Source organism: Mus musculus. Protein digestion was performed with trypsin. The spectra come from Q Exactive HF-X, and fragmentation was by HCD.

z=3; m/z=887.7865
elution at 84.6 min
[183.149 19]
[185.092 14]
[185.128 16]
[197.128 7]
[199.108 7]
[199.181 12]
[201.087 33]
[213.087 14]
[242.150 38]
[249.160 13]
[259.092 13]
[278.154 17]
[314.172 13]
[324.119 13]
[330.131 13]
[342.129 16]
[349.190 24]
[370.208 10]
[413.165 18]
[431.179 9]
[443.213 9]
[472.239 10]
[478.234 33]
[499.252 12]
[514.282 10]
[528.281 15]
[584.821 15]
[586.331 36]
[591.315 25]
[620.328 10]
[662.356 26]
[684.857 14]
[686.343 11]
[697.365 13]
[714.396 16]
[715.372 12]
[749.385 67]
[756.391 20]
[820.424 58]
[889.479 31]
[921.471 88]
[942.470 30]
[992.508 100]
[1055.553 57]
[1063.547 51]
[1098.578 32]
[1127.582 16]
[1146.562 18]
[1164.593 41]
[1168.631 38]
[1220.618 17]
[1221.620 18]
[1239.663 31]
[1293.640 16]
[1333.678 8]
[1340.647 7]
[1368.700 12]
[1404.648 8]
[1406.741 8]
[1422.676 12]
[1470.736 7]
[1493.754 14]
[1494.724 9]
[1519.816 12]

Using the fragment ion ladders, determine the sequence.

The precursor is at m/z 887.7865, its charge is 3+, and its neutral mass is 2660.338 Da.

y-ion series, C-terminus onward, starting at 19.018 (water plus a proton):
y2 278.154: +259.136 = possibly K + M
y3 349.190: +71.036 = A
y4 478.234: +129.044 = E
y5 591.315: +113.081 = L/I
y6 662.356: +71.041 = A
y7 749.385: +87.029 = S
y8 820.424: +71.039 = A
y9 921.471: +101.047 = T
y10 992.508: +71.037 = A
y11 1063.547: +71.039 = A
y12 1164.593: +101.046 = T
y13 1293.640: +129.047 = E
y14 1422.676: +129.036 = E
Step from the final y ion to the whole peptide (MH+): 1238.67 = an unassigned stretch

b series (read from the N-terminus; start 1.007, a proton):
b2 242.150: +241.143 = possibly L/I + Q
b3 370.208: +128.058 = Q
b4 499.252: +129.044 = E
b6 756.391: +257.139 = possibly E + K, or R + T
b7 942.470: +186.079 = W
b8 1055.553: +113.083 = L/I
b9 1168.631: +113.078 = L/I
b10 1239.663: +71.032 = A
b11 1368.700: +129.037 = E

Reading, N- to C-terminus: [241.143]QE[257.139]WLLAEETAATASALEA[259.136] (unresolved stretches are given as masses). Any L could be I.

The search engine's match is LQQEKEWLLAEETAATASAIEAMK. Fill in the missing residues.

LQ accounts for the 241.143 gap (calc. 241.143).
KE accounts for the 257.139 gap (calc. 257.138).
MK accounts for the 259.136 gap (calc. 259.135).
Calculated mass 2660.337 Da; observed 2660.338 Da.

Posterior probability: 99%
Matched peaks: 185.13 int. LA, 201.09 int. AE, 242.15 b2, 259.09 int. EE, 278.15 y2, 314.17 b5^2, 330.13 int. AEE, 349.19 y3, 370.21 b3, 431.18 int. AEET, 443.21 int. LAEE, 478.23 y4, 499.25 b4, 528.28 b8^2, 584.82 b9^2, 591.32 y5, 662.36 y6, 684.86 b11^2, 749.39 y7, 756.39 b6, 820.42 y8, 921.47 y9, 942.47 b7, 992.51 y10, 1055.55 b8, 1063.55 y11, 1146.56 y21^2, 1164.59 y12, 1168.63 b9, 1239.66 b10, 1293.64 y13, 1368.70 b11, 1422.68 y14